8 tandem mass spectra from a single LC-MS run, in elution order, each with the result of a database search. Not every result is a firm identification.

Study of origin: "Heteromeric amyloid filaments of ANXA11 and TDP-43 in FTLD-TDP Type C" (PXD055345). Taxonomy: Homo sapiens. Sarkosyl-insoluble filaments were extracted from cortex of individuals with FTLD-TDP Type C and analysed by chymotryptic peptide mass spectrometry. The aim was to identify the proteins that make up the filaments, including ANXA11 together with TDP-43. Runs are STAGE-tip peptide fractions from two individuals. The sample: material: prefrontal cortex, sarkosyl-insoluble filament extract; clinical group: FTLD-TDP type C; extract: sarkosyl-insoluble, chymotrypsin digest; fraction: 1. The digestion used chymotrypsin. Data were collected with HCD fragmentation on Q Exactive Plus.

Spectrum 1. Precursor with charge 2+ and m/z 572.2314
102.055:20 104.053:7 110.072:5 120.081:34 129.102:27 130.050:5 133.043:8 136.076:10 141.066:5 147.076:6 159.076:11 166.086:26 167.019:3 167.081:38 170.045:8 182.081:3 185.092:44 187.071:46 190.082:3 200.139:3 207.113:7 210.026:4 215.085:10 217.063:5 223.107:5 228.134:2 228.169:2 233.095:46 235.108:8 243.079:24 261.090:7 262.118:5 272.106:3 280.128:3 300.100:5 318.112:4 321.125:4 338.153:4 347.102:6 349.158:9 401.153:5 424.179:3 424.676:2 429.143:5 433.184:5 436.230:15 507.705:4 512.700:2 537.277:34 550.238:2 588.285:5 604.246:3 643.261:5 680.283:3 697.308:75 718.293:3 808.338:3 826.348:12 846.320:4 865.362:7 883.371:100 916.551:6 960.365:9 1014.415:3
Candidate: EMGEC[Carbamidomethyl]TRGGF
Probability: 0.99
Fragment ions: y8+ at 883.371 | y6+ at 697.308 | internal GE at 187.071 | a2+ at 233.095 | y5+ at 537.277 | imm F at 120.081 | y1+ at 166.086 | b2-H2O+ at 243.079 | a1+ at 102.055 | y4+ at 436.230 | y7+ at 826.348 | internal GE-CO at 159.076 | y6++ at 349.158 | b9-H2O+ at 960.365 | imm C(cam) at 133.043 | imm M at 104.053 | y8-H2O+ at 865.362 | b2+ at 261.090 | internal GEC[Carbamidomethyl] at 347.102 | y8-H2O++ at 433.184 | b4-H2O+ at 429.143 | y2+ at 223.107 | b3-H2O+ at 300.100 | y3-H2O+ at 262.118 | b7-H2O+ at 846.320 | y9++ at 507.705 | b3+ at 318.112 | y6-NH3+ at 680.283 | y7-H2O+ at 808.338 | y3+ at 280.128 | y9+ at 1014.415

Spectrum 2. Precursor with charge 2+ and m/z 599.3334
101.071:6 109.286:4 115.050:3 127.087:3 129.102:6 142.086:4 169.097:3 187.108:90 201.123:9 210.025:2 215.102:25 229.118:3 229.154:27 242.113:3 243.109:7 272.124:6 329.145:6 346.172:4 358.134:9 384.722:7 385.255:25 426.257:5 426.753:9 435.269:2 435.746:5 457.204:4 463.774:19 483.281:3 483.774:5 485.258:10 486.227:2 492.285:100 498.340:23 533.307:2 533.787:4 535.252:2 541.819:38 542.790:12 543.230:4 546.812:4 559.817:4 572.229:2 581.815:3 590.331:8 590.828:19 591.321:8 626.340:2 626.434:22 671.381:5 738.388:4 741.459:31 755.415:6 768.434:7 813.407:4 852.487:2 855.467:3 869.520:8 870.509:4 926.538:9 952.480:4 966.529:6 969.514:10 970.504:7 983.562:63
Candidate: DVGGQDKIRPL
Probability: 0.99
Fragment ions: y9++ at 492.285 | a2+ at 187.108 | y9+ at 983.562 | y10++ at 541.819 | y6+ at 741.459 | y2+ at 229.154 | y3+ at 385.255 | b2+ at 215.102 | y4+ at 498.340 | y5+ at 626.434 | y8++ at 463.774 | b9++ at 485.258 | b9+ at 969.514 | y8+ at 926.538 | internal GGQD at 358.134 | y7-NH3++ at 426.753 | precursor-H2O++ at 590.331 | y7+ at 869.520 | internal GGQ at 243.109 | b3+ at 272.124 | b4+ at 329.145 | y9-NH3+ at 966.529 | imm Q at 101.071 | y7-H2O++ at 426.257 | y9-NH3++ at 483.774 | b8+ at 813.407 | b10++ at 533.787 | b5+ at 457.204 | b9-NH3+ at 952.480 | y9-H2O++ at 483.281 | internal GG at 115.050 | y10-NH3++ at 533.307 | b6+ at 572.229 | y7-NH3+ at 852.487

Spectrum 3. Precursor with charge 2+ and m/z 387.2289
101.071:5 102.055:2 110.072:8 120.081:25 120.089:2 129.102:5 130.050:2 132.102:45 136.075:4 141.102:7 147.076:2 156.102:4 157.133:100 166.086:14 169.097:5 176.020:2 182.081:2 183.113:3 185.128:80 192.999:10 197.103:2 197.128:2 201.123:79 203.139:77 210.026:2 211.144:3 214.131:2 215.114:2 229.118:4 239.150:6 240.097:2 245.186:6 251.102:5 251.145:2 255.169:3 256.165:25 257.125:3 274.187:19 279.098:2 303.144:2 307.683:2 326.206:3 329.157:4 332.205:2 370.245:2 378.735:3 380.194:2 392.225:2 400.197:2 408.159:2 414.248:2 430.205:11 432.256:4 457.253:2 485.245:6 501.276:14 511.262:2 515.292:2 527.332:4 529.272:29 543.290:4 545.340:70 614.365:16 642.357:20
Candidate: RGDTVLL
Probability: 0.80
Fragment ions: y1+ at 132.102 | b5+ at 529.272 | b6+ at 642.357 | a6+ at 614.365 | a5+ at 501.276 | b4+ at 430.205 | y2+ at 245.186 | b3+ at 329.157 | b5-H2O+ at 511.262 | b2-NH3+ at 197.103 | b2+ at 214.131

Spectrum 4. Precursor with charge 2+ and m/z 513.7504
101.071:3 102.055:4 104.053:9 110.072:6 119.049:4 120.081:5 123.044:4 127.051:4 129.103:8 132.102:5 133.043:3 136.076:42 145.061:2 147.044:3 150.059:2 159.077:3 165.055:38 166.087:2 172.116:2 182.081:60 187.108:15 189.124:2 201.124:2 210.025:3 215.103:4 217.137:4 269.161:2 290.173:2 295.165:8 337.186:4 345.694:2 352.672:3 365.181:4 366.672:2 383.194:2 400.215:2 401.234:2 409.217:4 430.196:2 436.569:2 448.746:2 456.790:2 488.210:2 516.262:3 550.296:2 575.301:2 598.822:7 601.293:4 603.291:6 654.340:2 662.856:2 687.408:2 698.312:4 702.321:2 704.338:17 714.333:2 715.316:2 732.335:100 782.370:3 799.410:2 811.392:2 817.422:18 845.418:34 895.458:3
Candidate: MLRDSELY
Probability: 0.98
Fragment ions: b6+ at 732.335 | y1+ at 182.081 | imm Y at 136.076 | b7+ at 845.418 | a7+ at 817.422 | a6+ at 704.338 | imm M at 104.053 | y2+ at 295.165 | b5+ at 603.291 | a2+ at 217.137 | imm E at 102.055 | b4+ at 516.262 | y6+ at 782.370 | y7+ at 895.458 | b3+ at 401.234 | b6-NH3+ at 715.316 | a5+ at 575.301 | internal RDSE at 488.210 | b6++ at 366.672

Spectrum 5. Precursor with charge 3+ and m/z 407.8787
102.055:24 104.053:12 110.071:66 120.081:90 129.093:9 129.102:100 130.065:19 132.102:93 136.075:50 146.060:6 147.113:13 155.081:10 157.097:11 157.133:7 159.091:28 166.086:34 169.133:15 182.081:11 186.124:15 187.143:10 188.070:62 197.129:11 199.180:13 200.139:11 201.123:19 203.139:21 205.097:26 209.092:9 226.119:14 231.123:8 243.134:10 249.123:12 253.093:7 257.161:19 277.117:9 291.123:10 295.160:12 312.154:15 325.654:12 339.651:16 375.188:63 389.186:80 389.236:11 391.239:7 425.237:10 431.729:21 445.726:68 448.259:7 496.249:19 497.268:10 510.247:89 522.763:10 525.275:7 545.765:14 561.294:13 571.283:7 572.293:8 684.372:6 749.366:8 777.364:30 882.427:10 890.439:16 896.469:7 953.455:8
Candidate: HDDRGPVLEAL
Probability: 0.98
Fragment ions: y1+ at 132.102 | b9++ at 510.247 | b7++ at 389.186 | b8++ at 445.726 | imm H at 110.071 | b7+ at 777.364 | imm E at 102.055 | y2+ at 203.139 | b6++ at 339.651 | b8+ at 890.439 | b10++ at 545.765 | b5++ at 291.123 | a7+ at 749.366 | b2+ at 253.093

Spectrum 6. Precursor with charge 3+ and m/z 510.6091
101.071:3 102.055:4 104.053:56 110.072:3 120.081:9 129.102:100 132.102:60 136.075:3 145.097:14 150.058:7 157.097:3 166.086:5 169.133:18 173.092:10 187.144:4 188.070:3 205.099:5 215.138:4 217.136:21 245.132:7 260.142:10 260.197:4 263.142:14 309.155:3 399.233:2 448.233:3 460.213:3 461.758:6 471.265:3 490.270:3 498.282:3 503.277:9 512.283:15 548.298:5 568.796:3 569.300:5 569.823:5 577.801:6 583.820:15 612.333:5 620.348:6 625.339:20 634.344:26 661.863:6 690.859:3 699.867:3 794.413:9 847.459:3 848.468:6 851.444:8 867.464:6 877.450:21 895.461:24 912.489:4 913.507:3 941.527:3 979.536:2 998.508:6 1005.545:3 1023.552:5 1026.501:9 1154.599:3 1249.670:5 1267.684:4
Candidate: LMKPSERVPGATML
Probability: 0.90
Fragment ions: y1+ at 132.102 | imm M at 104.053 | b12++ at 634.344 | a2+ at 217.136 | b12-H2O++ at 625.339 | b11++ at 583.820 | y2+ at 263.142 | b2+ at 245.132 | internal PSERV at 569.300 | b12-H2O+ at 1249.670 | b10++ at 548.298 | b12+ at 1267.684 | imm E at 102.055 | b13++ at 699.867 | b8+ at 941.527 | b8++ at 471.265 | b13-H2O++ at 690.859

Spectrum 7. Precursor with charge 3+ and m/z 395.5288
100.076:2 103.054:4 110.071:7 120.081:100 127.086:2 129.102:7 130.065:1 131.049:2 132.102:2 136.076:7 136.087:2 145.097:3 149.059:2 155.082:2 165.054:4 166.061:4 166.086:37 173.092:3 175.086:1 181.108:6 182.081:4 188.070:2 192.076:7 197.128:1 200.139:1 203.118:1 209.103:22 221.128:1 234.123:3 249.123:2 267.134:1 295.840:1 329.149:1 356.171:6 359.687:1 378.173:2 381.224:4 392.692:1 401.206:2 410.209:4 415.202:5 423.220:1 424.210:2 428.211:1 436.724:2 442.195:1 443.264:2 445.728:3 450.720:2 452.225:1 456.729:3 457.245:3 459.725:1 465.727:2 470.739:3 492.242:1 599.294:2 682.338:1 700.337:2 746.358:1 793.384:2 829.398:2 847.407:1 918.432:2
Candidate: AHFKDFTATF
Probability: 0.99
Fragment ions: imm F at 120.081 | y1+ at 166.086 | b2+ at 209.103 | imm H at 110.071 | a2+ at 181.108 | b3+ at 356.171 | y7++ at 415.202 | internal TA-CO at 145.097 | internal TA at 173.092 | b4-NH3++ at 234.123 | b7++ at 424.210 | b5+ at 599.294 | b8-H2O++ at 450.720 | y7+ at 829.398 | internal TA-H2O at 155.082 | y2-H2O+ at 249.123 | b8+ at 918.432 | y2+ at 267.134 | internal KDFT at 492.242 | b6+ at 746.358 | b7+ at 847.407 | b8++ at 459.725

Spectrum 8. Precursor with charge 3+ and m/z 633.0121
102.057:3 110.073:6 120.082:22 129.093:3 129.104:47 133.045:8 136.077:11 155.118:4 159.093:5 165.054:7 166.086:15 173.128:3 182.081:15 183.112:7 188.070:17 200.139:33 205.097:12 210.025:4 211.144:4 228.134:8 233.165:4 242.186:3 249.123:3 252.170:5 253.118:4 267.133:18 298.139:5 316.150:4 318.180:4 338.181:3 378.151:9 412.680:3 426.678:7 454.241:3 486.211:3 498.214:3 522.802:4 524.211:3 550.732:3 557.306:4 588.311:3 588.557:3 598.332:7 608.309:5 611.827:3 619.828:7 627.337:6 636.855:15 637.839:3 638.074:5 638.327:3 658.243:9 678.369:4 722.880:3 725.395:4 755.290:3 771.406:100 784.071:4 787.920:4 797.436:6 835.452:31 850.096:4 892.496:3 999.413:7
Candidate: NLKPGDVERRLSVEVW
Probability: 0.90
Fragment ions: y13++ at 771.406 | a2+ at 200.139 | y14++ at 835.452 | y10++ at 636.855 | y1+ at 205.097 | b2+ at 228.134 | precursor-NH3+++ at 627.337 | b14++ at 797.436 | internal SVE-H2O at 298.139 | imm W at 159.093 | internal SVE at 316.150 | y14+++ at 557.306 | y8++ at 522.802 | y12++ at 722.880